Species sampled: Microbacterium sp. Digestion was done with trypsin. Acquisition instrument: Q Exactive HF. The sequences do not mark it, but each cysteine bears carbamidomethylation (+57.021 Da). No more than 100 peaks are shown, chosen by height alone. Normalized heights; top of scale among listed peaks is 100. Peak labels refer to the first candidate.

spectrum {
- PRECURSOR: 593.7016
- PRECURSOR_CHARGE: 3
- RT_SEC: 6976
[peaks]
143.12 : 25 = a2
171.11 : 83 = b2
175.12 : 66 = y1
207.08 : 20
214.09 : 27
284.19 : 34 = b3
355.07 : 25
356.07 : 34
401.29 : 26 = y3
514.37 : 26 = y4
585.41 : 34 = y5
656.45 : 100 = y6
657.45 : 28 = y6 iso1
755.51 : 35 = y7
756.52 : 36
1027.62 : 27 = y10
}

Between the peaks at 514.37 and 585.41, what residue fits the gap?
With a residue mass of 71.04, alanine (A) matches the gap of 71.04.

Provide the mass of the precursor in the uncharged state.
With 1.00728 as the proton mass, (m/z − 1.00728) × 3 = 1778.083 Da.

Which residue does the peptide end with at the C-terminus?
The residue is arginine (R).

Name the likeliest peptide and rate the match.
#1 VALLGAGAVGSQVAALLLR (prob. 99%)

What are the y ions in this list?
y1, y3, y4, y5, y6, y7 and y10.

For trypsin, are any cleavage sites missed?
There are none.

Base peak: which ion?
The annotation at m/z 656.45 is y6, which stands for the last 6 residues (AALLLR), charge 1+.